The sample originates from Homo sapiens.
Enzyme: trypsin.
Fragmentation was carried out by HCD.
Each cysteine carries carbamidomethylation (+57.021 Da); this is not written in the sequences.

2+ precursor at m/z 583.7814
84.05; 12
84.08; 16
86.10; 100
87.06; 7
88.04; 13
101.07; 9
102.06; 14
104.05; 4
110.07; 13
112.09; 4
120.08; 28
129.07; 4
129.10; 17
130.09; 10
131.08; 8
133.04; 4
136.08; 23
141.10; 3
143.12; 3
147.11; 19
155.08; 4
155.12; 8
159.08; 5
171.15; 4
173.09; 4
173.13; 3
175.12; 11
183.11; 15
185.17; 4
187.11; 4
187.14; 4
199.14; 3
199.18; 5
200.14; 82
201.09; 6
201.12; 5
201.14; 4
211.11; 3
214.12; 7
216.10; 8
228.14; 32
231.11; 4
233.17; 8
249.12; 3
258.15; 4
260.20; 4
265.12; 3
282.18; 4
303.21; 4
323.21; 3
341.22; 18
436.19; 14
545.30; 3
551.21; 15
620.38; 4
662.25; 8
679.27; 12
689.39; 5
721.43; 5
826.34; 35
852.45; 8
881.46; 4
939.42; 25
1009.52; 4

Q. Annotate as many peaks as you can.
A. 147.11 y1, 436.19 y3, 551.21 y4, 679.27 y5, 826.34 y6, 939.42 y7, 228.14 b2, 341.22 b3, 129.10 y1-H2O, 130.09 y1-NH3, 258.15 y2-H2O, 662.25 y5-NH3, 211.11 b2-NH3, 323.21 b3-H2O, 87.06 a1, 200.14 a2, 84.05 immonium E-H2O, 84.08 immonium K-NH3, 86.10 immonium L/I, 88.04 immonium D, 101.07 immonium Q, 102.06 immonium E, 120.08 immonium F, 133.04 immonium C(cam), 201.14 a2+i

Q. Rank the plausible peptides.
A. NLLFQDCEK, secure, 99%
Likely also present: SAGACTAAAFLK, charge 2, m/z 584.30; its peaks: 159.08 b2, 216.10 b3, 260.20 y2, 721.43 y7, 881.46 y8, 1009.52 y10